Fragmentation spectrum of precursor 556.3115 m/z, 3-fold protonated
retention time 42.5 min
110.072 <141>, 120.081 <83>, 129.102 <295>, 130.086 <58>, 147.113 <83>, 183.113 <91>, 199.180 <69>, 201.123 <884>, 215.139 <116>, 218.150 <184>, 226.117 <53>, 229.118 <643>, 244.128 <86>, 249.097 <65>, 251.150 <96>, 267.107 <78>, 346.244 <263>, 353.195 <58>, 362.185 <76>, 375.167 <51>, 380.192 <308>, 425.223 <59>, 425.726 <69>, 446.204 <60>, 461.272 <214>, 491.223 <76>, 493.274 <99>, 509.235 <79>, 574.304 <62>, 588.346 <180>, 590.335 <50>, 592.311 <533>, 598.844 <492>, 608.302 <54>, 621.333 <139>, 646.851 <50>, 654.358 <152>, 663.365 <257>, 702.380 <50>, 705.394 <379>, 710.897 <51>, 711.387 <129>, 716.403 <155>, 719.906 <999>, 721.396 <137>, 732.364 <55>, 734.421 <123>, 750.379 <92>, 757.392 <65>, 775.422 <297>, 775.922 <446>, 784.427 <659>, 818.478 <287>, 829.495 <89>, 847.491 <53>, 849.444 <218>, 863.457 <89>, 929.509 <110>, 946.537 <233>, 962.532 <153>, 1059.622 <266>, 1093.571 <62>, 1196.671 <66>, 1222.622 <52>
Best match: VEIEHLQLLMDKAK [firm, 99%]
PTMs: none
Formula: C74H127N19O22S
Monoisotopic mass: 1665.9124 Da
Mass error: +0.2 ppm
Intensity explained: 82%
Stretches of unproven order: none
Fragment annotation:
imm(H)	110.072
y1-H2O	129.102
y1-NH3	130.086
y1	147.113
a2	201.123
y2	218.150
b2	229.118
DK internal	244.128
EH-H2O internal	249.097
HL internal	251.150
EH internal	267.107
y3	346.244
MDK internal	375.167
IEH internal	380.192
b7^2	425.223
MDKA internal	446.204
y4	461.272
IEHL internal	493.274
EIEH internal	509.235
y5-H2O	574.304
y10-NH3^2	590.335
y5	592.311
y10^2	598.844
b5	608.302
y11-H2O^2	654.358
y11^2	663.365
y6	705.394
y12-H2O^2	710.897
y12-NH3^2	711.387
y12^2	719.906
y13-H2O^2	775.422
y13-NH3^2	775.922
y13^2	784.427
y7	818.478
b7	849.444
y8-NH3	929.509
y8	946.537
b8	962.532
y9	1059.622
y10	1196.671

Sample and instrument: The sample was obtained from Homo sapiens. Proteins were subjected to digestion with trypsin. Fragmentation technique: HCD.